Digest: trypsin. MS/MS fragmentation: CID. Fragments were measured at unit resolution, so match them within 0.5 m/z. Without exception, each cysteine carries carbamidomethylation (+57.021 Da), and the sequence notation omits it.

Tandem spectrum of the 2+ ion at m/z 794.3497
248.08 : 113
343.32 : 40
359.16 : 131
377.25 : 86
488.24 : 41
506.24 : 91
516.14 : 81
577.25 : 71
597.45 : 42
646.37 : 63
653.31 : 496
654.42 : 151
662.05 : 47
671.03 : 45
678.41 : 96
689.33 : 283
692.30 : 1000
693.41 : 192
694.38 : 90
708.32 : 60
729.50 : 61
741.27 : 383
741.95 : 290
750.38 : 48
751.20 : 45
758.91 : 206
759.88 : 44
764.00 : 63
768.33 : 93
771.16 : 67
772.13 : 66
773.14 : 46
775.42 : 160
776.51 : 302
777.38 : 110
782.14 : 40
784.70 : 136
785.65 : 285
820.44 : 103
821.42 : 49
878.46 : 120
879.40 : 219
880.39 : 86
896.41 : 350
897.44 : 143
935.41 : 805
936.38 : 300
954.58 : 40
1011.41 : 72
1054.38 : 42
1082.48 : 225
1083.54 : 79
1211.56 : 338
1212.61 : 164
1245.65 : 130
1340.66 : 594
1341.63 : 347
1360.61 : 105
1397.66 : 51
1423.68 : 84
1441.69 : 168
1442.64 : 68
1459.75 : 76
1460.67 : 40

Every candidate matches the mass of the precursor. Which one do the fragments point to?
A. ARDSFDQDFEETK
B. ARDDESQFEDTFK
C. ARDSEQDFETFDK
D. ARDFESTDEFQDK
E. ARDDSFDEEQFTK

Choice A, ARDSFDQDFEETK. Matching b and y ions: 20 for A, 6 for B, 5 for C, 5 for D and 12 for E.

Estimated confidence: 0.99
Identified fragments:
  692.30 b6
  935.41 b8
  1340.66 b11
  653.31 y5
  896.41 y7
  1341.63 b11 13C
  1211.56 b10
  936.38 b8 13C
  785.65 precursor-18^2+
  1082.48 b9
  879.40 y7-17
  758.91 y12^2+
  693.41 b6 13C
  1441.69 b12
  1212.61 b10 13C
  654.42 y5 13C
  897.44 y7 13C
  359.16 y3-18
  1245.65 y10
  878.46 y7-18
  248.08 y2
  1360.61 y11
  820.44 b7
  768.33 y6
  506.24 y4
  880.39 y7-17 13C
  377.25 y3
  1423.68 b12-18
  1083.54 b9 13C
  1011.41 y8
  577.25 b5
  1442.64 b12 13C
  821.42 b7 13C
  750.38 y6-18
  488.24 y4-18
  343.32 b3